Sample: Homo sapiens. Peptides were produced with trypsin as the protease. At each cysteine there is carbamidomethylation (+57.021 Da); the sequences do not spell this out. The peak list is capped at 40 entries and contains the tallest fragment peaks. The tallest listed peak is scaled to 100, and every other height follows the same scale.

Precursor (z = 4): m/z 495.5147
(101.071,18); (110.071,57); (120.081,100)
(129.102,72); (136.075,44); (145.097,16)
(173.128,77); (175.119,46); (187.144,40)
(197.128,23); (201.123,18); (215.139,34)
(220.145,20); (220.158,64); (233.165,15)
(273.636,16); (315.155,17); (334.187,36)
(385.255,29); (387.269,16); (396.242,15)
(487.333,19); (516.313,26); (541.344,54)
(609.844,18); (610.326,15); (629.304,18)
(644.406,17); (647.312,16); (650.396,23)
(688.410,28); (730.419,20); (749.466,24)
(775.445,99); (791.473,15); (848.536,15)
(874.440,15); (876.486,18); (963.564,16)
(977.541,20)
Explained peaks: 175.119: y1; 387.269: y3; 516.313: y4; 644.406: y5; 791.473: y6; 396.242: y6++; 977.541: y8; 610.326: y10++; 197.128: b2; 334.187: b3; 273.636: b5++; 647.312: b6; 874.440: b8; 629.304: b6-H2O; 315.155: b6-H2O++; 101.071: imm Q; 110.071: imm H; 120.081: imm F
Sequences that fit:
#1 (+26)-LGHPDTLNQGEFKELVR 85%
Modified residues: an acetaldehyde adduct on the N-terminus; Theoretical neutral mass: 1978.0272 Da; Bonds covered: 12 of 16; Protein's organism: Homo sapiens; Measured neutral mass: 1978.030 Da; Order not shown by the fragments: L1-G2, P4-D5, G10-E11, L15-V16